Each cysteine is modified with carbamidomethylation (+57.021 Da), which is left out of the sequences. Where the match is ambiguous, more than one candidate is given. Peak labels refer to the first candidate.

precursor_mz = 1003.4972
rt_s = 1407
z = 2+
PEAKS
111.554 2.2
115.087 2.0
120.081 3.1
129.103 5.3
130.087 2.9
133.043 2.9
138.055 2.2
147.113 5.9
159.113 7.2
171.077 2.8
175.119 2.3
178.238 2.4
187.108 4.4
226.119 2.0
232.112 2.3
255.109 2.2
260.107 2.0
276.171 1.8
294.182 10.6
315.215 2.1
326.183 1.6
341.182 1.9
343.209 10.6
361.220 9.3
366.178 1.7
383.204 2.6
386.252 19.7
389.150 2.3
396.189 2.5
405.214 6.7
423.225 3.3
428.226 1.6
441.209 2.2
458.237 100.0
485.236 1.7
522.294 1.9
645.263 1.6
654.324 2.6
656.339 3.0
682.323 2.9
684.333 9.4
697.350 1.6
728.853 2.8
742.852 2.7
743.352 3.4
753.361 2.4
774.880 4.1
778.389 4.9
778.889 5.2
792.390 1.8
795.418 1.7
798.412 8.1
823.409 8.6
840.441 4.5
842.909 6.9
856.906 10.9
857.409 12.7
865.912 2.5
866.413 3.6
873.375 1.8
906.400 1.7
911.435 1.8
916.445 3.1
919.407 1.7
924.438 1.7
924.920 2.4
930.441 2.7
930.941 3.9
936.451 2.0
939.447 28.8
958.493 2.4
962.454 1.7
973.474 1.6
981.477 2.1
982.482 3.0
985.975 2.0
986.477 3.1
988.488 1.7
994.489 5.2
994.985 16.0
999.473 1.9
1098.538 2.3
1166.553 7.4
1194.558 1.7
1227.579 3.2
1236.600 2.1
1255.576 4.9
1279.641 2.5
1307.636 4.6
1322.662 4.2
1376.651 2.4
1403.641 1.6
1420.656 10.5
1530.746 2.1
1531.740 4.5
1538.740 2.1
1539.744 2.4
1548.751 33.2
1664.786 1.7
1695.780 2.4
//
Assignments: y1 at 147.113 | y2 at 294.182 | y3 at 423.225 | y4 at 522.294 | y5 at 682.323 | y6 at 753.361 | y8 at 911.435 | y11 at 1166.553 | y12 at 1322.662 | y14 at 1548.751 | y14++ at 774.880 | b2 at 187.108 | b3 at 343.209 | b4 at 458.237 | b6 at 684.333 | b7 at 840.441 | b14++ at 742.852 | b15++ at 792.390 | b16++ at 856.906 | b17++ at 930.441 | y1-H2O at 129.103 | y1-NH3 at 130.087 | y2-H2O at 276.171 | y3-H2O at 405.214 | y14-H2O at 1530.746 | b3-NH3 at 326.183 | b4-NH3 at 441.209 | b7-NH3 at 823.409 | b12-NH3 at 1236.600 | b13-NH3 at 1307.636 | b13-NH3++ at 654.324 | b16-NH3 at 1695.780 | a2 at 159.113 | a3 at 315.215 | a6 at 656.339 | precursor-NH3++ at 994.985 | int CV-CO at 232.112 | int CV at 260.107 | int PER at 383.204 | int CVE at 389.150 | int PGTSAA at 485.236 | imm. F at 120.081 | imm. C(cam) at 133.043 | b14++ isotope at 743.352 | b16++ isotope at 857.409 | b17++ isotope at 930.941
Possible sequences: {"SVRDPERPGTSAACVEFK": "high"}
Modifications: only the fixed ones; Formula: C84H136N26O29S; Intensity explained: 62%; Bond coverage: 12 of 17; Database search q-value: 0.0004; Species: Homo sapiens

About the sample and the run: The material is from Homo sapiens. Sample details: material: annulus fibrosus; clinical group: adolescent idiopathic scoliosis (young, non-degenerated); treatment: ex vivo explant culture with heavy arginine and lysine in hypoxia (1% oxygen); time: 7 days; medium: arginine- and lysine-free alpha-MEM with 10% dialysed FBS, Arg6 and Lys4. The enzyme used for digestion was trypsin. Acquired on Orbitrap Fusion Lumos with HCD.